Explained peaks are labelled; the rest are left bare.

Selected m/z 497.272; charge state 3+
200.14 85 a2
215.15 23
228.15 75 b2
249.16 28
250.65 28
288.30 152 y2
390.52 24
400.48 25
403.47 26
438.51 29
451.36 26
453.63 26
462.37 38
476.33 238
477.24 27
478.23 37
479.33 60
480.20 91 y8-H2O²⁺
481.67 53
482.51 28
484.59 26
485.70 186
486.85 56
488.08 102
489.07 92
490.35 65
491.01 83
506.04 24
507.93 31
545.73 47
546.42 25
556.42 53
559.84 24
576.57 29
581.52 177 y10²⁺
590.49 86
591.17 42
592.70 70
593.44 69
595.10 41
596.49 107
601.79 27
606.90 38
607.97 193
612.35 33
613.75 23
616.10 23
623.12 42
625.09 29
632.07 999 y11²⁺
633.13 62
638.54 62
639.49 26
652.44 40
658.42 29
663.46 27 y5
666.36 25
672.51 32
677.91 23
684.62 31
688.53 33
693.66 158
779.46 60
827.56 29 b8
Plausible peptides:
1. NLTALADKYPDLR 99%
Formula: C66H108N18O21; Explained intensity: 36%; Bonds covered: 4 of 12; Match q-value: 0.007; Measured neutral mass: 1488.794 Da; Residues whose order the peaks leave open: N1-L2, A4-K8, Y9-D11, L12-R13

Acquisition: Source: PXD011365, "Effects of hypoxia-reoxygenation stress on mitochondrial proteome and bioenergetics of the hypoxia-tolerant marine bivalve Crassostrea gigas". The biological source of the sample is Magallana gigas. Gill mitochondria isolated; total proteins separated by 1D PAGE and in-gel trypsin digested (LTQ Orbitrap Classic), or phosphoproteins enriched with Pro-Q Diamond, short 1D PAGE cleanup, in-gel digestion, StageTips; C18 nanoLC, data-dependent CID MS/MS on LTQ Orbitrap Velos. Sample details: material: gill mitochondria; extract: phosphoprotein-enriched mitochondrial proteins. The digesting enzyme was trypsin. The technique used to fragment the peptides was CID. Expect fragment mass errors of up to 0.5 m/z.